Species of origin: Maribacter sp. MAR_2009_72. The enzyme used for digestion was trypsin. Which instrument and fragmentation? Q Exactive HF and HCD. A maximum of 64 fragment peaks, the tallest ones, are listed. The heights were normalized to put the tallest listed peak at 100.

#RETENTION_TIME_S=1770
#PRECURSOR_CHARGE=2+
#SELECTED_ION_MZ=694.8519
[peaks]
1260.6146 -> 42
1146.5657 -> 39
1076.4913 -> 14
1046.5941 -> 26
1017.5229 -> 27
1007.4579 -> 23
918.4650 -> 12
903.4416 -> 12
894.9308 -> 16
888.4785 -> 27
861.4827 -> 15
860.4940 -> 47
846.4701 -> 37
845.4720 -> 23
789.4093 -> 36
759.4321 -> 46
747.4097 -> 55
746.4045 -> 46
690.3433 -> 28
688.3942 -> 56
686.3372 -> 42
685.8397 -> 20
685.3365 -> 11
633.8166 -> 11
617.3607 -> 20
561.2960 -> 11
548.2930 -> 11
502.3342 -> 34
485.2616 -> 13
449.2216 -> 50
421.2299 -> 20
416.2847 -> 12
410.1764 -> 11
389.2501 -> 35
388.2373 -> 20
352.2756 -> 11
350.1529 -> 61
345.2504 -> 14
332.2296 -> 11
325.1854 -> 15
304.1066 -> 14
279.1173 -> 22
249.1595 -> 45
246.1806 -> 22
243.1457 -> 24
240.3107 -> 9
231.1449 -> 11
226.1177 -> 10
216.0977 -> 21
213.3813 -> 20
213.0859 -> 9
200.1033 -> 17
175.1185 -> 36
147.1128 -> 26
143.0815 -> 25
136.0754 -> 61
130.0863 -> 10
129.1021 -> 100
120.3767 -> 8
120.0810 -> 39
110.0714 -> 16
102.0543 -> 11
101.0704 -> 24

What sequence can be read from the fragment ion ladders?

The precursor sits at m/z 694.8519 with charge 2+, so the neutral mass is 1387.689 Da.

Reading from the C-terminal end, the y series starts at water plus a proton (19.018):
y1 175.1185: +156.1007 = R
y(n) 561.2960: +386.1775 = a gap that this step does not resolve
y(n) 690.3433: +129.0473 = E
y(n) 789.4093: +99.0660 = V
y(n) 888.4785: +99.0692 = V
y(n) 1017.5229: +129.0444 = E
y(n) 1146.5657: +129.0428 = E
y(n) 1260.6146: +114.0489 = N
MH+ exceeds the last y ion by 128.08, corresponding to K

From these steps alone: KNEEVVE<386.1775>R.

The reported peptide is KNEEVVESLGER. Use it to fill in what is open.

386.1775 Da is SLGE, whose residues add up to 386.180.
Calculated mass 1387.694 Da; observed 1387.689 Da.

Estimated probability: 99%
Assignments: 449.22: b(8)-H2O^2, 686.34: prec-NH3^2, 1260.61: y(11), 1146.57: y(10), 789.41: y(7), 175.12: y(1), 690.34: y(6), 1017.52: y(9), 888.48: y(8), 243.15: b(2), 561.30: y(5), 102.05: imm(E), 226.12: b(2)-NH3